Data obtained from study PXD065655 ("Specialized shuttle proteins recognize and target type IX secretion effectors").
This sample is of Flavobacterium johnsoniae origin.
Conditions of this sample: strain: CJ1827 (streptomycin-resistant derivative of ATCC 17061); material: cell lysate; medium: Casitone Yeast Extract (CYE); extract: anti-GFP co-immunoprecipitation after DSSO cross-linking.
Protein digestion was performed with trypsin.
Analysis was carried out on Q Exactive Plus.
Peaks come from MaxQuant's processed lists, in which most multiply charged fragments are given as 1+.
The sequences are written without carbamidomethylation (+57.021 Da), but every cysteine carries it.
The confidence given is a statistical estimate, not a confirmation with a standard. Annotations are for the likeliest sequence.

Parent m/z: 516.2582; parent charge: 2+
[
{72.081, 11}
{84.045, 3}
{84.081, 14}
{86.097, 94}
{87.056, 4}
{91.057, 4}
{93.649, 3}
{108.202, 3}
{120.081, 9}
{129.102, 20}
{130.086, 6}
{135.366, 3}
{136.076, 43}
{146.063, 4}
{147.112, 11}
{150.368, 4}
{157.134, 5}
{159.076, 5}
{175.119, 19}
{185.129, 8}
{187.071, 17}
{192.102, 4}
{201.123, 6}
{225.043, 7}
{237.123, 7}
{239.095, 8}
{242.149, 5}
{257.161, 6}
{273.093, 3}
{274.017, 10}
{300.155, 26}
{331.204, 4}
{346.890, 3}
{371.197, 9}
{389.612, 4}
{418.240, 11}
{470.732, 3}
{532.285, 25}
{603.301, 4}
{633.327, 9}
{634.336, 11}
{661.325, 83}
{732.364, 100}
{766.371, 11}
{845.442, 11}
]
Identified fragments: y1 at 175.119; y3 at 331.204; y4 at 418.240; y5 at 532.285; y6 at 661.325; y7 at 732.364; y8 at 845.442; b2 at 187.071; b3 at 300.155; b4 at 371.197; y2-NH3 at 257.161; a2 at 159.076; LA-CO internal at 157.134; LA internal at 185.129; imm(V) at 72.081; imm(E-H2O) at 84.045; imm(L/I) at 86.097; imm(N) at 87.056
Sequence: ADLAENSGVR
Certainty: 99%
PTMs: none; Molecular formula: C41H70N14O17; Precursor mass error: -2.4 ppm; Intensity explained: 67%; Cleavages seen: 7 of 9; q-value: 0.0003; Source protein: Proline--tRNA ligase (proS, A5FA31); Protein's organism: Flavobacterium johnsoniae; Order not fixed by the main ion series: A1-D2, G8-V9